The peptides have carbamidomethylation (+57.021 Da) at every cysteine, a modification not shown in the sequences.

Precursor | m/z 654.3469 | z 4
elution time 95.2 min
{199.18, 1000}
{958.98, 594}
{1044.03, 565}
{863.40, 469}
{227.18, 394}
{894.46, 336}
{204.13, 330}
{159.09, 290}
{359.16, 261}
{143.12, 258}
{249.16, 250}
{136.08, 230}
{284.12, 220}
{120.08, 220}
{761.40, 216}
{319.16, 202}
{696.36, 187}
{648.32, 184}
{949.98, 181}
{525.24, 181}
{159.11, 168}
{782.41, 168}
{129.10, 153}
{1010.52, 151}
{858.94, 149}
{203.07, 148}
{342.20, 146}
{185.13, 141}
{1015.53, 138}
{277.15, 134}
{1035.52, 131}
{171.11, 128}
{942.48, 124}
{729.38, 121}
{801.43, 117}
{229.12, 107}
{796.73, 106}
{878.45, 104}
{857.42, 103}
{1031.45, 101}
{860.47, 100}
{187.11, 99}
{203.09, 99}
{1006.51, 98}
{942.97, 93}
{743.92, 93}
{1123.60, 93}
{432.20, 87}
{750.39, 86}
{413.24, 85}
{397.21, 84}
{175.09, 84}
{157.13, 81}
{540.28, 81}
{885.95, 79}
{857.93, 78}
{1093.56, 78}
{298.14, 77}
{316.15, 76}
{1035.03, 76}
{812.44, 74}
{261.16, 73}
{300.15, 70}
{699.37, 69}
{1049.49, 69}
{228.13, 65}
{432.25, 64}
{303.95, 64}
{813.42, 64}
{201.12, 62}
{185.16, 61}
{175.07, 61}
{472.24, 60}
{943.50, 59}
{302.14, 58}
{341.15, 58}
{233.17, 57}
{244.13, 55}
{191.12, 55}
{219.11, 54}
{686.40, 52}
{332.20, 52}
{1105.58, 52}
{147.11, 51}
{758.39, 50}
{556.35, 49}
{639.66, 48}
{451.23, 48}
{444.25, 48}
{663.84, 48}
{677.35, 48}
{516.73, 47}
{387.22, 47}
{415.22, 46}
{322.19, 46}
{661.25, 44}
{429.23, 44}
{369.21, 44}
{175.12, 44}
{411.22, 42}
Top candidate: ILDSVGIEADDDRLNKVISELN[Deamidated]GK
Match probability: 98%
Modifications: deamidation on N22; Elemental formula: C111H188N30O42; Calculated monoisotopic mass: 2613.3497 Da
Fragment ions: 129.10 is y1-18; 143.12 is int(GI-28); 147.11 is y1; 171.11 is int(GI); 175.07 is int(DS-28); 187.11 is y2-17; 199.18 is a2; 201.12 is int(IS); 203.07 is int(DS); 204.13 is y2; 227.18 is b2; 228.13 is int(LN); 229.12 is int(LD); 244.13 is int(SVG); 300.15 is int(GIE); 302.14 is y3-17; 316.15 is y6-17(2+); 319.16 is y3; 342.20 is b3; 359.16 is int(DSVG); 411.22 is b4-18; 415.22 is y4-17; 429.23 is b4; 432.25 is y4; 639.66 is y17(3+); 648.32 is y6; 677.35 is y18(3+); 686.40 is y12(2+); 696.36 is y19(3+); 729.38 is y20(3+); 743.92 is y13(2+); 758.39 is y21(3+); 761.40 is y7; 796.73 is y22(3+); 801.43 is y14(2+); 858.94 is y15(2+); 860.47 is y8; 885.95 is y16-17(2+); 894.46 is y16(2+); 949.98 is y17-18(2+); 958.98 is y17(2+); 1006.51 is y18-18(2+); 1015.53 is y18(2+); 1035.03 is y19-18(2+); 1035.52 is y19-17(2+); 1044.03 is y19(2+); 1093.56 is y20(2+)

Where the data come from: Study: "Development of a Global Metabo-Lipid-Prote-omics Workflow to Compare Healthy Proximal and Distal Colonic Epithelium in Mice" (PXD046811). Derived from Mus musculus. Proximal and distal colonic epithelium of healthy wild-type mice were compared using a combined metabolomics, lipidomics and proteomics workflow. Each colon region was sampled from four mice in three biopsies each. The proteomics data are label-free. Sample conditions: genotype: wild type; health: healthy. Cleaved with trypsin. The fragmentation method was HCD, and the measurements were made on Q Exactive HF-X.